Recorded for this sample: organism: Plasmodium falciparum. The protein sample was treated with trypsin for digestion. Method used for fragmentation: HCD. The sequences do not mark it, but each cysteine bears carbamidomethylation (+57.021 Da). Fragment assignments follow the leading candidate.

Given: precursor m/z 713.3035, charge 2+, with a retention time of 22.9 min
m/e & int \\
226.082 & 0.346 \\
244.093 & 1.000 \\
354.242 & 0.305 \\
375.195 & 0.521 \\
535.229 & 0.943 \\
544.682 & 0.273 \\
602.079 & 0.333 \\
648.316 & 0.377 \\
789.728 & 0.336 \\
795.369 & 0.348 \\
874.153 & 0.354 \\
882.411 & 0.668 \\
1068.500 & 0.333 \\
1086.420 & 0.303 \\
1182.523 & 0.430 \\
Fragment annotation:
| m/z | ion |
|---|---|
| 375.195 | y3 |
| 535.229 | y4 |
| 648.316 | y5 |
| 795.369 | y6 |
| 882.411 | y7 |
| 1182.523 | y10 |
| 244.093 | b2 |
| 226.082 | b2-H2O |
Proposed peptides:
#1 DQNGESFLCNNK	0.99
Precursor error: -4.6 ppm | Share of listed intensity explained: 67% | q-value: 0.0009